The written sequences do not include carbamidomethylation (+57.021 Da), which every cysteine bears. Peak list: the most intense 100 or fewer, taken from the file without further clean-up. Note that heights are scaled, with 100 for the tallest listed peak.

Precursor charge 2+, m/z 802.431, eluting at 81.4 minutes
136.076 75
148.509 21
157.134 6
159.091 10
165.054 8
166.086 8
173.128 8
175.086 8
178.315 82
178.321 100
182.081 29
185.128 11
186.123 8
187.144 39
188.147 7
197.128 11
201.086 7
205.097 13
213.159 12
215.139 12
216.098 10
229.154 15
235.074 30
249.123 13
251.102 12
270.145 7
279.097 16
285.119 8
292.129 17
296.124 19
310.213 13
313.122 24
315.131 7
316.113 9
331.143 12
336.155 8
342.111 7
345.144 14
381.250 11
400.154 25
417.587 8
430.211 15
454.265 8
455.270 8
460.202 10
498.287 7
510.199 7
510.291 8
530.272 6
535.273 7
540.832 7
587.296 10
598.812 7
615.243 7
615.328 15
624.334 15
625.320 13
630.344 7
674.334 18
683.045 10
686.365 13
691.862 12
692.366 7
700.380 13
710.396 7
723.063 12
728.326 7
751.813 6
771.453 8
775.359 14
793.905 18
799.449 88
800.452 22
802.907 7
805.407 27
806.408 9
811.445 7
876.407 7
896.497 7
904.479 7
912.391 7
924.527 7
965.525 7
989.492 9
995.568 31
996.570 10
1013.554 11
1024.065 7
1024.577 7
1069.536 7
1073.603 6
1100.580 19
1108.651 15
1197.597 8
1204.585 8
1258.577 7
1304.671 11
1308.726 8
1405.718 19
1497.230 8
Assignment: IAGKCGLVPVLAENY
Probability correct: 99%
Close rivals: none
Elemental formula: C72H118N18O21S | Cleavages seen: 10 of 14 | Precursor neutral mass: 1602.847 Da | Order not shown by the fragments: I1-A2, G3-C5, A12-E13
What each peak is: 136.076 (Imm-Y) | 157.134 (a2+) | 182.081 (y1+) | 185.128 (b2+) | 279.097 (y2-NH3+) | 296.124 (y2+) | 310.213 (internal LVP) | 315.131 (internal AEN) | 331.143 (internal CGL) | 381.250 (internal PVLA) | 430.211 (internal CGLV) | 498.287 (b10++) | 510.291 (internal PVLAE) | 530.272 (b5+) | 587.296 (b6+) | 624.334 (internal PVLAEN) | 700.380 (b7+) | 771.453 (a8+) | 799.449 (b8+) | 800.452 (b8+ iso1) | 805.407 (y7+) | 806.408 (y7+ iso1) | 896.497 (b9+) | 904.479 (y8+) | 995.568 (b10+) | 996.570 (b10+ iso1) | 1108.651 (b11+) | 1308.726 (b13+)

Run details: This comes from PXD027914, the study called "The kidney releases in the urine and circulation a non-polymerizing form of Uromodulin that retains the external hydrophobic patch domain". The sample analysed here came from Homo sapiens. Conditions of this sample: method: Orbitrap Fusion Lumos, chymotrypsin digest, EThcD. Peptides were generated by digestion with chymotrypsin. Fragmented using HCD.